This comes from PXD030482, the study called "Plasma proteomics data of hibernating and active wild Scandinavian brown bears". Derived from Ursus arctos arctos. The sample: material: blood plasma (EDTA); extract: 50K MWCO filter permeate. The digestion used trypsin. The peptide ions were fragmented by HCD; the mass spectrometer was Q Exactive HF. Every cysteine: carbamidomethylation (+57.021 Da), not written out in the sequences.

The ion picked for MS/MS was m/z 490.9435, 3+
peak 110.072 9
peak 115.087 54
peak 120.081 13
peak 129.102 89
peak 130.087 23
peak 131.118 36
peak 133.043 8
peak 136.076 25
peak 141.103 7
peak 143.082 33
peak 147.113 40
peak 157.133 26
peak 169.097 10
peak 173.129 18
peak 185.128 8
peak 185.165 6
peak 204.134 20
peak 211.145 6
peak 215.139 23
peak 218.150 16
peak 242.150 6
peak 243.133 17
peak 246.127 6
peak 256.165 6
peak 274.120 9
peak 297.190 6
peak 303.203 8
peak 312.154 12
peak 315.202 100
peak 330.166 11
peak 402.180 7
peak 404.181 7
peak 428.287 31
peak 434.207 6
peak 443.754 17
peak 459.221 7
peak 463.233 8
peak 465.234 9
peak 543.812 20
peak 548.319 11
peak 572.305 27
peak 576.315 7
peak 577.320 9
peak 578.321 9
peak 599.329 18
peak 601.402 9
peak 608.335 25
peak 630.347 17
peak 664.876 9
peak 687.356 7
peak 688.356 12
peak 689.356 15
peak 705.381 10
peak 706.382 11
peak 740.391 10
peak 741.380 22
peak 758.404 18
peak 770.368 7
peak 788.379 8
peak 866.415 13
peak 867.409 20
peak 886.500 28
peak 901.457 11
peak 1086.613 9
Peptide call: AAIESIKQSDIPAK
Assignment confidence: 99%
PTMs: none
Chemical formula: C64H111N17O22
Monoisotopic mass: 1469.8090 Da
Error: -0.2 ppm
Matched intensity: 65%
Bonds covered: 10 of 13
Neutral mass: 1469.809 Da
Annotated peaks:
  315.202 y3
  129.102 y1-H2O
  115.087 a2
  147.113 y1
  143.082 b2
  428.287 y4
  886.500 y8
  157.133 int. AI-CO
  608.335 y11(2+)
  215.139 int. IE-CO
  130.087 y1-NH3
  741.380 y7-NH3
  543.812 y10(2+)
  758.404 y7
  599.329 y11-H2O(2+)
  630.347 y6
  443.754 y8(2+)
  243.133 int. IE
  218.150 y2
  312.154 int. IES-H2O
  330.166 int. IES
  169.097 int. PA
  740.391 y7-H2O
  664.876 y12(2+)
  1086.613 y10
  185.128 int. AI
  459.221 int. KQSD
  141.103 int. PA-CO
  211.145 int. IP
  256.165 b3
  297.190 y3-H2O